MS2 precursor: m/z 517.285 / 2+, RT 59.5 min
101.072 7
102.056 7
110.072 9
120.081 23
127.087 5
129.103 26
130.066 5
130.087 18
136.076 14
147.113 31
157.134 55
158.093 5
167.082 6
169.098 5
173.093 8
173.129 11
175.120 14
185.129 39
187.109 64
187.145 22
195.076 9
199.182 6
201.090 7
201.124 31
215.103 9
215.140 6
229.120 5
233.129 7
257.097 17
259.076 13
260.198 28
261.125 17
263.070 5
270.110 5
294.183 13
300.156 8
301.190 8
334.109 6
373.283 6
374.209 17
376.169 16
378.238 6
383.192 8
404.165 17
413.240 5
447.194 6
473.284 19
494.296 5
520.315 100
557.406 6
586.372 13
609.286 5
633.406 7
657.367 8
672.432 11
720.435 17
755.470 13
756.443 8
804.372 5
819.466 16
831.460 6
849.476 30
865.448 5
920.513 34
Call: DVM[Oxidation]DALILK (99%)
Modified residues: oxidation on M3
Theoretical neutral mass: 1032.5525 Da
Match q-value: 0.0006
Organism: Homo sapiens
Order not shown by the fragments: D1-V2, A5-L6
Peak identities:
ion	m/z
a2+	187.109
y1+	147.113
y2+	260.198
y1-H2O+	129.103
y1-NH3+	130.087
y7+	819.466
y7-CH4SO+	755.470
y6+	672.432
b2+	215.103
y3+	373.283
y5+	557.406

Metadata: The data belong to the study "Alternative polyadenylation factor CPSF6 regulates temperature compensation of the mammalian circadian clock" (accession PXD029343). Sample organism: Homo sapiens. Conditions of this sample: strain: U-2 OS; material: cells. Cleaved with trypsin. The measurements used Q Exactive HF as the mass spectrometer and HCD for fragmentation.